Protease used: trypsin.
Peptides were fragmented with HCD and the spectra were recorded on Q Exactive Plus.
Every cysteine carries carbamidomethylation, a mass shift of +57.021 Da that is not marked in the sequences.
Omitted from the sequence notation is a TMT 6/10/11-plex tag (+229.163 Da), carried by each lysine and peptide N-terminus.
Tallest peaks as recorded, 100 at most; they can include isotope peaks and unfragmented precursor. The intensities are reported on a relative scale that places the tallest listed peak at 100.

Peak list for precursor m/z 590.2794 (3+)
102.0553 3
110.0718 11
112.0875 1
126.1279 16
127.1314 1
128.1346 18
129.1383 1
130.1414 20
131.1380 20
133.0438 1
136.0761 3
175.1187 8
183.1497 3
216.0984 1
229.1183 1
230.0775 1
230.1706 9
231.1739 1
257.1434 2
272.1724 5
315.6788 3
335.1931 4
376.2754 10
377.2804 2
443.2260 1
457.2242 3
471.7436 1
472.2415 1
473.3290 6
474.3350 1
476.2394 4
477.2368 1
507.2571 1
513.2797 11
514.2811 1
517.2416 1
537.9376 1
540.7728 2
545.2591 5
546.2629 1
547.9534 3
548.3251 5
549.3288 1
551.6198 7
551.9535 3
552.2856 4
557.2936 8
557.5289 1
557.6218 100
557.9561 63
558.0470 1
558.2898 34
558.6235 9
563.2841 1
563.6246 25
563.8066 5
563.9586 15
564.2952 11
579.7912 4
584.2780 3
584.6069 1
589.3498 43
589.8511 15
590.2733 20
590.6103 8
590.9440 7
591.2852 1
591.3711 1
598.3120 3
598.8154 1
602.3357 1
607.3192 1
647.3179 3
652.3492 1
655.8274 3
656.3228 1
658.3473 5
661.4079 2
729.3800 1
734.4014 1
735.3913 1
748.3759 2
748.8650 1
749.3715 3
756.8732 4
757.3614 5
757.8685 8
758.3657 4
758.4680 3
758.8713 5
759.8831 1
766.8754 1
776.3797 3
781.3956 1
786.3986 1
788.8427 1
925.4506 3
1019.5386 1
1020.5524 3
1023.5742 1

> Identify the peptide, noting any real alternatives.
- MDS(ph)IAGSERPGPSR: 0.99

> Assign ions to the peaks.
175.1187 = y1 | 513.2797 = y5 | 257.1434 = y5²⁺ | 335.1931 = y6²⁺ | 443.2260 = y8²⁺ | 471.7436 = y9²⁺ | 507.2571 = y10²⁺ | 563.8066 = y11²⁺ | 476.2394 = b2 | 652.3492 = y6-NH3 | 781.3956 = y7-NH3 | 925.4506 = y9-NH3 | 598.3120 = y12-H3PO4²⁺ | 655.8274 = y13-H3PO4²⁺ | 545.2591 = b3-H3PO4 | 658.3473 = b4-H3PO4 | 729.3800 = b5-H3PO4 | 786.3986 = b6-H3PO4 | 579.7912 = b9-H3PO4²⁺ | 748.8650 = b13-H3PO4²⁺ | 788.8427 = b13-H2O²⁺ | 557.6218 = prec-H3PO4³⁺ | 584.2780 = prec-H2O³⁺ | 216.0984 = internal AGS | 102.0553 = E immonium | 112.0875 = R-NH3 immonium | 230.1706 = intact tag | 126.1279 = reporter ion | 127.1314 = reporter ion | 128.1346 = reporter ion | 129.1383 = reporter ion | 130.1414 = reporter ion | 131.1380 = reporter ion | 231.1739 = intact tag iso1 | 472.2415 = y9²⁺ iso1 | 514.2811 = y5 iso1 | 546.2629 = b3-H3PO4 iso1 | 557.9561 = prec-H3PO4³⁺ iso1 | 558.2898 = prec-H3PO4³⁺ iso2 | 558.6235 = prec-H3PO4³⁺ iso3 | 584.6069 = prec-H2O³⁺ iso1 | 598.8154 = y12-H3PO4²⁺ iso1

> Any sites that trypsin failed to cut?
No site was missed.

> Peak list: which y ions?
y1, y5, y6, y8, y9, y10 and y11.

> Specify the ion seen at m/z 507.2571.
m/z 507.2571 is y10²⁺: the last 10 residues (AGSERPGPSR), charge 2+.

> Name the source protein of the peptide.
17S U2 SnRNP complex component HTATSF1 (Htatsf1, Q8BGC0), residues 386 to 399.